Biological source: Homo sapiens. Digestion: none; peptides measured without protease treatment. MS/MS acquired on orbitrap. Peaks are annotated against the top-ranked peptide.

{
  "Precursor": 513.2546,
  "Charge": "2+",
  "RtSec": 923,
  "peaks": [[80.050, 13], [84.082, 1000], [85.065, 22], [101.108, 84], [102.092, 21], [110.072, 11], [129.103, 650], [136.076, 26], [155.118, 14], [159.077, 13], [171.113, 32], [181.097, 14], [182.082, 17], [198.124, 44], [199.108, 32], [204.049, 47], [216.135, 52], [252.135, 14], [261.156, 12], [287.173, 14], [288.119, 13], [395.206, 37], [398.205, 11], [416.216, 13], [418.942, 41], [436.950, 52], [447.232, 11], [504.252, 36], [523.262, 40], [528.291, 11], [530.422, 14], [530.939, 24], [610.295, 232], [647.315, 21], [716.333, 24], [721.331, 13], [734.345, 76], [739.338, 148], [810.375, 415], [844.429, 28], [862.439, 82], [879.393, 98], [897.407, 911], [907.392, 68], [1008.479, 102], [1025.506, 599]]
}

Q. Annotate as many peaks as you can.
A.
* 182.082 = y1
* 395.206 = y3
* 523.262 = y4
* 610.295 = y5
* 739.338 = y6
* 810.375 = y7
* 897.407 = y8
* 216.135 = b2
* 287.173 = b3
* 416.216 = b4
* 844.429 = b8
* 721.331 = y6-H2O
* 879.393 = y8-H2O
* 198.124 = b2-H2O
* 199.108 = b2-NH3
* 398.205 = b4-H2O
* 101.108 = a1
* 504.252 = precursor-H2O^2
* 1025.506 = precursor
* 159.077 = internal SA
* 288.119 = internal SAE
* 84.082 = imm(K-NH3)
* 136.076 = imm(Y)

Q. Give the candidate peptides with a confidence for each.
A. KSAESQGRY (very strong, 99%)

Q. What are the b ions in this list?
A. b2, b3, b4 and b8.

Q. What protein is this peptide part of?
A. HEAT repeat-containing protein 5A (HEATR5A, Q86XA9), residues 146 to 154.

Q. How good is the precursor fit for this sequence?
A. Calculated m/z 513.2542 implies an error of +0.9 ppm.